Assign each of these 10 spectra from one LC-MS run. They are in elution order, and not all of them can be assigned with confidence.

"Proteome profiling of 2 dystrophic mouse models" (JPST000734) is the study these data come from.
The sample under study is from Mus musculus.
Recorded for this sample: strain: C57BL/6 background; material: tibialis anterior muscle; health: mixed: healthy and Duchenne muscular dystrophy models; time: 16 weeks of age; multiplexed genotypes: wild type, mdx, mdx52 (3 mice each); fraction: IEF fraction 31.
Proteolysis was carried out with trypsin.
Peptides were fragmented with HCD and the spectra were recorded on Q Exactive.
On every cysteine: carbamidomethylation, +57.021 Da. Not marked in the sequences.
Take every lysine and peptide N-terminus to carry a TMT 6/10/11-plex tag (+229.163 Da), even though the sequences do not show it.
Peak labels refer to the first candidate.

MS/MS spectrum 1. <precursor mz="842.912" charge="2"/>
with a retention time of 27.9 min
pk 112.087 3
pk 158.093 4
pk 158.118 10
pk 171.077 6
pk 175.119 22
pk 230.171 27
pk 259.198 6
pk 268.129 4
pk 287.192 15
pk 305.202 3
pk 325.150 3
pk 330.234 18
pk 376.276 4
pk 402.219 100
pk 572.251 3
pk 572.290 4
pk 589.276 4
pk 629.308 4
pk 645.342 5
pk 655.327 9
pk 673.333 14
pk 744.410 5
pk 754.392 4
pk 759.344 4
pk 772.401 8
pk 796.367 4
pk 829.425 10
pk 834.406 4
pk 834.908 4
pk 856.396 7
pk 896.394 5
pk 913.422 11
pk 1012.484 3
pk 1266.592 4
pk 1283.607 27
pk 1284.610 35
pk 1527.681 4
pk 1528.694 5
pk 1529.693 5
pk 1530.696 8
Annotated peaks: 175.119 is y_1, 589.276 is y_5, 759.344 is y_7, 856.396 is y_8, 913.422 is y_9, 1012.484 is y_10, 1283.607 is y_13, 287.192 is b_1, 402.219 is b_2, 572.290 is b_4, 673.333 is b_5, 772.401 is b_6, 829.425 is b_7, 158.093 is y_1-NH3, 572.251 is y_5-NH3, 896.394 is y_9-NH3, 1266.592 is y_13-NH3, 655.327 is b_5-H2O, 754.392 is b_6-H2O, 259.198 is a_1, 645.342 is a_5, 744.410 is a_6, 834.406 is parent-NH3 2+, 171.077 is P(ox)G internal, 268.129 is GPP(ox) internal, 325.150 is GPP(ox)G internal, 112.087 is Imm-R-NH3, 230.171 is cleaved tag, 834.908 is parent-NH3 2+ iso1, 1284.610 is y_13 iso1
Possible sequences:
- GDP(ox)GTVGPP(ox)GPMGER (fair)
Precursor neutral mass: 1683.809 Da

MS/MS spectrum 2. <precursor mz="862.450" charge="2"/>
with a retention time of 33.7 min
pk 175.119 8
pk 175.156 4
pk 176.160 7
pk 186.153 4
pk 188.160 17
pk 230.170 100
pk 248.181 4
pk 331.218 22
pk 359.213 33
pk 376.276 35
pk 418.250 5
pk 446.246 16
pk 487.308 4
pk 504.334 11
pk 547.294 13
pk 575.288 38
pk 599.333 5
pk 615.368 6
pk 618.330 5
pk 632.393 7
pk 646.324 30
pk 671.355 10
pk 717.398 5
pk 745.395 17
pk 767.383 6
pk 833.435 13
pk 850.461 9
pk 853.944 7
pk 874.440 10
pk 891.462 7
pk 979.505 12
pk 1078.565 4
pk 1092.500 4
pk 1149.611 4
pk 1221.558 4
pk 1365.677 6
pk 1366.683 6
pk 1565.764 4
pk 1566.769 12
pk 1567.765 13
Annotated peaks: 376.276 is y_1, 504.334 is y_2, 632.393 is y_3, 850.461 is y_4, 979.505 is y_5, 1078.565 is y_6, 1149.611 is y_7, 1365.677 is y_9, 359.213 is b_1, 446.246 is b_2, 575.288 is b_3, 646.324 is b_4, 745.395 is b_5, 874.440 is b_6, 1092.500 is b_7, 487.308 is y_2-NH3, 615.368 is y_3-NH3, 833.435 is y_4-NH3, 331.218 is a_1, 418.250 is a_2, 547.294 is a_3, 618.330 is a_4, 717.398 is a_5, 853.944 is parent-NH3 2+, 230.170 is cleaved tag, 1366.683 is y_9 iso1
Possible sequences:
- ESEAVEW(diox)QQK (good)
Precursor neutral mass: 1722.885 Da

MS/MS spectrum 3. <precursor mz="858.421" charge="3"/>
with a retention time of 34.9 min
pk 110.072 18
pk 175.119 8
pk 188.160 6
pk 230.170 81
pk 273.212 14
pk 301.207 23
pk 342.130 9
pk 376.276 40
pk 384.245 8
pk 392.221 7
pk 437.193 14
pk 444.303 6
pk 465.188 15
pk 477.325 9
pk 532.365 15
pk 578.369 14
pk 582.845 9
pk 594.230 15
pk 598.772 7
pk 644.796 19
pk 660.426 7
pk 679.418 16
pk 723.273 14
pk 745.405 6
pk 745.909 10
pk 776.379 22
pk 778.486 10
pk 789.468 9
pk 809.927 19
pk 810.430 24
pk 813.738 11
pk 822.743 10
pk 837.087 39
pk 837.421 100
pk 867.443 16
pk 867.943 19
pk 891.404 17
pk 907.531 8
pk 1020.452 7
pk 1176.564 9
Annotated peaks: 376.276 is y_1, 477.325 is y_2, 578.369 is y_3, 679.418 is y_4, 778.486 is y_5, 907.531 is y_6, 582.845 is y_8 2+, 745.405 is y_11 2+, 809.927 is y_12 2+, 867.443 is y_13 2+, 301.207 is b_1, 384.245 is b_2-CH4SO, 776.379 is b_5-CH4SO, 891.404 is b_6-CH4SO, 1020.452 is b_7-CH4SO, 273.212 is a_1, 837.087 is parent-CH4SO 3+, 230.170 is cleaved tag, 745.909 is y_11 2+ iso1, 810.430 is y_12 2+ iso1, 837.421 is parent-CH4SO 3+ iso1, 867.943 is y_13 2+ iso1
Possible sequences:
- AM(ox)NYDDEVD(-h2o)ETREVTTTK (fair)
- AM(ox)NYDDEVDE(-h2o)TREVTTTK (speculative)
Too few site-determining ions to place the modification firmly.
Precursor neutral mass: 2572.241 Da

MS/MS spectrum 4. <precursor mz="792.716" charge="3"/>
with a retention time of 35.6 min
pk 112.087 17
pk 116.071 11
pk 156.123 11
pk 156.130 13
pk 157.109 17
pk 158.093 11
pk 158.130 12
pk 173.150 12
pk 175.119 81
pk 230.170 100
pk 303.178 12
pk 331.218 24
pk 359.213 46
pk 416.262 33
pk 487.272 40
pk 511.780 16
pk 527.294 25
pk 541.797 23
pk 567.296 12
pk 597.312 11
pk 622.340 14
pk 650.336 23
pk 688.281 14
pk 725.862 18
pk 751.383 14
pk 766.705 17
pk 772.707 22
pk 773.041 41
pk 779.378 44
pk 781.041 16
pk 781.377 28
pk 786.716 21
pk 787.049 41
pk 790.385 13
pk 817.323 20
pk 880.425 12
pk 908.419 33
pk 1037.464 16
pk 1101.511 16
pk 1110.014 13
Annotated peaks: 175.119 is y_1, 303.178 is y_2, 416.262 is y_3, 359.213 is b_1, 487.272 is b_2, 650.336 is b_3, 779.378 is b_4, 908.419 is b_5, 1037.464 is b_6, 1101.511 is b_14 2+, 157.109 is y_1-H2O, 158.093 is y_1-NH3, 527.294 is y_4-H2O, 597.312 is y_8-H2O 2+, 725.862 is y_10-H2O 2+, 790.385 is y_11-H2O 2+, 331.218 is a_1, 622.340 is a_3, 751.383 is a_4, 880.425 is a_5, 786.716 is parent-H2O 3+, 787.049 is parent-NH3 3+, 112.087 is Imm-R-NH3, 230.170 is cleaved tag
Possible sequences:
- EQYEEEQEAKAELQR, carrying a calcium ion in place of two protons (+37.947 Da) at an undetermined site (good)
Precursor neutral mass: 2375.126 Da

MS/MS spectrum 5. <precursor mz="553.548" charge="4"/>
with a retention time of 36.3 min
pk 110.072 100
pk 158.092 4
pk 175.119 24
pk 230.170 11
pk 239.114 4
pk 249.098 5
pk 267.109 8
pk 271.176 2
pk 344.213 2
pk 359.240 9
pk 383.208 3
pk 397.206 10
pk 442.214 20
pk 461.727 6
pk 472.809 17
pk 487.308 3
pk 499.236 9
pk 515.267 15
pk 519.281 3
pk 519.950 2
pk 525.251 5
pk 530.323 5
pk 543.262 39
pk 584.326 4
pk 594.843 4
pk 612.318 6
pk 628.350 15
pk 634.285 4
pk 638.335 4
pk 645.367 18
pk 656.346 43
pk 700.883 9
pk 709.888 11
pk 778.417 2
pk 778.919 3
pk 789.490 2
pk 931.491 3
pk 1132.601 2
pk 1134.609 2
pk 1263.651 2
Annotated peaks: 175.119 is y_1, 359.240 is y_3, 472.809 is y_6 2+, 530.323 is y_7 2+, 594.843 is y_8 2+, 645.367 is y_9 2+, 709.888 is y_10 2+, 778.417 is y_11 2+, 519.281 is y_11 3+, 442.214 is b_2, 543.262 is b_3, 656.346 is b_4, 397.206 is b_5 2+, 461.727 is b_6 2+, 634.285 is b_9 2+, 158.092 is y_1-NH3, 271.176 is y_2-NH3, 700.883 is y_10-H2O 2+, 525.251 is b_3-H2O, 638.335 is b_4-H2O, 515.267 is a_3, 628.350 is a_4, 239.114 is HE-CO internal, 249.098 is HE-H2O internal, 267.109 is HE internal, 487.308 is KE internal, 110.072 is Imm-H, 230.170 is cleaved tag, 778.919 is y_11 2+ iso1
Possible sequences:
- D(-h2o)DTLHETEDVKEAIR (tentative)
- DD(-h2o)TLHETEDVKEAIR (tentative)
Too few site-determining ions to place the modification firmly.
Precursor neutral mass: 2210.163 Da

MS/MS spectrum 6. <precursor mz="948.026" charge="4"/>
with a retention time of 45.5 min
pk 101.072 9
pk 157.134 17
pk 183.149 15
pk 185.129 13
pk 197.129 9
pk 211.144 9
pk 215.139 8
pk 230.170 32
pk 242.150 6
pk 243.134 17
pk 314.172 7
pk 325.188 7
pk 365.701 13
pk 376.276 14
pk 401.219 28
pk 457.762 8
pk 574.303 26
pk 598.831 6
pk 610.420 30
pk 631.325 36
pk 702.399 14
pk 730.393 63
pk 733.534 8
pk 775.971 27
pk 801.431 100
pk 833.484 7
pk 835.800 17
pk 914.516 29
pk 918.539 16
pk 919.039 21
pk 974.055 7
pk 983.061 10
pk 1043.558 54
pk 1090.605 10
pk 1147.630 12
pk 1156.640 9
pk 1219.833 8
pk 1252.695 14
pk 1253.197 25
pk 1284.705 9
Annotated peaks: 376.276 is y_1, 733.534 is y_2, 1219.833 is y_4, 610.420 is y_4 2+, 775.971 is y_7 2+, 833.484 is y_8 2+, 918.539 is y_10 2+, 983.061 is y_11 2+, 1090.605 is y_13 2+, 1147.630 is y_14 2+, 1252.695 is y_16 2+, 574.303 is b_3, 631.325 is b_4, 730.393 is b_5, 801.431 is b_6, 914.516 is b_7, 1043.558 is b_8, 1156.640 is b_9, 1284.705 is b_10, 974.055 is y_11-H2O 2+, 702.399 is a_5, 157.134 is AL-CO internal, 183.149 is PL-CO internal, 185.129 is AL internal, 211.144 is PL internal, 215.139 is LE-CO internal, 242.150 is IQ internal, 243.134 is LE internal, 314.172 is ALE internal, 325.188 is PLN internal, 101.072 is Imm-Q, 230.170 is cleaved tag, 919.039 is y_10 2+ iso1, 1253.197 is y_16 2+ iso1
Possible sequences:
- TQDGVALEIQPLNSQEGLDSEDKEKK via the M+1 peak (firm)
Precursor neutral mass: 3788.075 Da (M+1 peak)

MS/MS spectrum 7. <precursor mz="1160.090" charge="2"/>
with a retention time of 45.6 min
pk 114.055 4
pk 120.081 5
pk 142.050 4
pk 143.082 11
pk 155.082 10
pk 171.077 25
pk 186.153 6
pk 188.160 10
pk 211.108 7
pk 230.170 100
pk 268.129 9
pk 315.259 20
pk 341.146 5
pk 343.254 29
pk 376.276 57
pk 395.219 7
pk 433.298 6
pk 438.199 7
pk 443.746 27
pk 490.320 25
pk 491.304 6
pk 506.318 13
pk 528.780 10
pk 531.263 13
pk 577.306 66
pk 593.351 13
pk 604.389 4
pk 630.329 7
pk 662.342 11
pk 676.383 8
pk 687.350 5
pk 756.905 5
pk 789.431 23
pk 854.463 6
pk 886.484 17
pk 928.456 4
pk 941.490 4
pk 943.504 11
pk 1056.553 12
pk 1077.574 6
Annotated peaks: 376.276 is y_1, 491.304 is y_2, 604.389 is y_3, 1077.574 is y_9, 343.254 is b_1, 506.318 is b_2, 593.351 is b_3, 854.463 is b_5, 941.490 is b_6, 315.259 is a_1, 120.081 is Imm-F, 230.170 is cleaved tag
Possible sequences:
- IYSFNSANDSGGSANLDK via the M+1 peak (firm)
Precursor neutral mass: 2318.165 Da (M+1 peak)

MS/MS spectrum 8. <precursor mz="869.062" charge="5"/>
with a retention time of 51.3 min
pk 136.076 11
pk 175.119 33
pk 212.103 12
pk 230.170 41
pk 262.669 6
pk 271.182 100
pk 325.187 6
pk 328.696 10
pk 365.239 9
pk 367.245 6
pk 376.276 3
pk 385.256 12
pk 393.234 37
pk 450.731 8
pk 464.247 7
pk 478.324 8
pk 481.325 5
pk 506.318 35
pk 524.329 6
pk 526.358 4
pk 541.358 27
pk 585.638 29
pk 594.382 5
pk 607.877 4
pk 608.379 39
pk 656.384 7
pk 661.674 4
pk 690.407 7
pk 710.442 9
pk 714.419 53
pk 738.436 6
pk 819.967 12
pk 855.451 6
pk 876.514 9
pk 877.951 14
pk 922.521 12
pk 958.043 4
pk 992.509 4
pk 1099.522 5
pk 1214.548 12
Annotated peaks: 175.119 is y_1, 541.358 is y_4, 271.182 is y_4 2+, 656.384 is y_5, 328.696 is y_5 2+, 450.731 is y_7 2+, 877.951 is y_15 2+, 585.638 is y_15 3+, 661.674 is y_17 3+, 393.234 is b_1, 506.318 is b_2, 690.407 is b_4, 608.379 is b_7 2+, 714.419 is b_9 2+, 819.967 is b_11 2+, 876.514 is b_12 2+, 958.043 is b_13 2+, 524.329 is y_4-NH3, 262.669 is y_4-NH3 2+, 365.239 is a_1, 478.324 is a_2, 212.103 is PN internal, 325.187 is PNL internal, 367.245 is PLR internal, 526.358 is PAK internal, 710.442 is PSPAK internal, 738.436 is PAKPD internal, 136.076 is Imm-Y, 230.170 is cleaved tag
Possible sequences:
- YLPSPAKPDPNLYNTLDLN(deam)GGKGGPGDEDDPLRR via the M+1 peak (fair)
- YLPSPAKPDPNLYN(deam)TLDLNGGKGGPGDEDDPLRR via the M+1 peak (speculative)
Precursor neutral mass: 4340.274 Da (M+1 peak)

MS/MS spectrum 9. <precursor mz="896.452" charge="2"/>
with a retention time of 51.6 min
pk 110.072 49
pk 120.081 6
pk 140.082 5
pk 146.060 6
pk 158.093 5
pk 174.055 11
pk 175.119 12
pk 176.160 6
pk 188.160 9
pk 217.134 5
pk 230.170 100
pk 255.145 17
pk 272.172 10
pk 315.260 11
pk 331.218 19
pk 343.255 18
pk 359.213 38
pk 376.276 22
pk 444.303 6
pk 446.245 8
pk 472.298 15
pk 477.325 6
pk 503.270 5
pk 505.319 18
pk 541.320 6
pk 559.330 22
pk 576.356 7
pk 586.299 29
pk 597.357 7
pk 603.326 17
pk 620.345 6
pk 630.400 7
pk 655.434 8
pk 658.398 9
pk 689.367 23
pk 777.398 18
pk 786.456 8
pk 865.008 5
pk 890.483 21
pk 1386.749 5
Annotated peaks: 175.119 is y_1, 272.172 is y_2, 603.326 is y_4, 359.213 is b_1, 472.298 is b_2, 559.330 is b_3, 658.398 is b_4, 786.456 is b_5, 158.093 is y_1-NH3, 255.145 is y_2-NH3, 586.299 is y_4-NH3, 541.320 is b_3-H2O, 331.218 is a_1, 444.303 is a_2, 630.400 is a_4, 230.170 is cleaved tag
Possible sequences:
- ELSVQCAGDW(diox)LPR (good)
Precursor neutral mass: 1790.889 Da

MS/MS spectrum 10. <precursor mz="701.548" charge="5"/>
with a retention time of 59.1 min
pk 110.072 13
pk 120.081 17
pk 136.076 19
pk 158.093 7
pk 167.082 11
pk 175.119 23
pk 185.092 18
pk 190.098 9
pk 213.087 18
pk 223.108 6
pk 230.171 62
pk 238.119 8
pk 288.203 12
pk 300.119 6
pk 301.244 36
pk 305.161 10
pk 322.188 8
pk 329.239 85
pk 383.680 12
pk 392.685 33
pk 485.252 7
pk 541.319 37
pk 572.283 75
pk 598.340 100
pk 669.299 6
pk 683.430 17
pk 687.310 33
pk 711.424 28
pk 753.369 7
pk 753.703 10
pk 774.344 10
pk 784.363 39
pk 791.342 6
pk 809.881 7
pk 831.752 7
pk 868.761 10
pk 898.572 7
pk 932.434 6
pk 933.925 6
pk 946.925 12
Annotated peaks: 175.119 is y_1, 322.188 is y_2, 485.252 is y_3, 572.283 is y_4, 687.310 is y_5, 784.363 is y_6, 392.685 is y_6 2+, 329.239 is b_1, 541.319 is b_3, 598.340 is b_4, 711.424 is b_5, 158.093 is y_1-NH3, 305.161 is y_2-NH3, 669.299 is y_5-H2O, 383.680 is y_6-H2O 2+, 301.244 is a_1, 683.430 is a_5, 167.082 is PS-H2O internal, 185.092 is PS internal, 213.087 is PD internal, 300.119 is PDS internal, 110.072 is Imm-H, 120.081 is Imm-F, 136.076 is Imm-Y, 230.171 is cleaved tag
Possible sequences:
- VPDGLPSALEQLYLEHNNVYTVPDSYFR plus a potassium ion in place of a proton (+37.956 Da), site not determined (tentative)
Precursor neutral mass: 3502.704 Da